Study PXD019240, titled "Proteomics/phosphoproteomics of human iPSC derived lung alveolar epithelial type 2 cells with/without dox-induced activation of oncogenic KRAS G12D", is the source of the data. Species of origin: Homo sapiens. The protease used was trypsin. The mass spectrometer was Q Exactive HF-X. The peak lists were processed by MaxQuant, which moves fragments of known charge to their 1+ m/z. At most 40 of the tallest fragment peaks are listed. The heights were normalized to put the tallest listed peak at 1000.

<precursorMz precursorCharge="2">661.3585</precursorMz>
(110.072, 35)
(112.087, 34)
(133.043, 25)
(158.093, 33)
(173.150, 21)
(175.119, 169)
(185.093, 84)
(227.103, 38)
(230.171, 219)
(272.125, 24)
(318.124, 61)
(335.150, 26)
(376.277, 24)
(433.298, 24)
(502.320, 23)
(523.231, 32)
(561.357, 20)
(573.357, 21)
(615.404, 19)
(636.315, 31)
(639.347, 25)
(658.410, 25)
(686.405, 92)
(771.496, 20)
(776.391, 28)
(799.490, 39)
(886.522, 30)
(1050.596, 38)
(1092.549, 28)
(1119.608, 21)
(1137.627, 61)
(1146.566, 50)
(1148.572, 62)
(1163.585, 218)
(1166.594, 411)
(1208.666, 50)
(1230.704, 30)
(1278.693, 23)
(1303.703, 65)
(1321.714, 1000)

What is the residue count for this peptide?
10 residues long.

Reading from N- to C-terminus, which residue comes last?
Arginine, i.e. R.

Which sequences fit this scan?
[+42.0106]-AASGK[+229.1629]LSTC[+57.0215]R (99%)

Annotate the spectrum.
175.119: y1 | 335.150: y2 | 523.231: y4 | 636.315: y5 | 1050.596: y7 | 1137.627: y8 | 1208.666: y9 | 185.093: b2 | 272.125: b3 | 686.405: b5 | 799.490: b6 | 886.522: b7 | 158.093: y1-NH3 | 318.124: y2-NH3 | 1119.608: y8-H2O | 658.410: a5 | 771.496: a6 | 1321.714: precursor | 502.320: internal SGK[+229.1629] | 573.357: internal ASGK[+229.1629] | 615.404: internal SGK[+229.1629]L | 112.087: immonium R-NH3 | 133.043: immonium C(cam) | 230.171: whole tag

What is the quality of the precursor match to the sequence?
Error +0.1 ppm vs. calculated m/z 661.3584.

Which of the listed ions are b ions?
b2, b3, b5, b6 and b7.

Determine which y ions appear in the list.
y1, y2, y4, y5, y7, y8 and y9.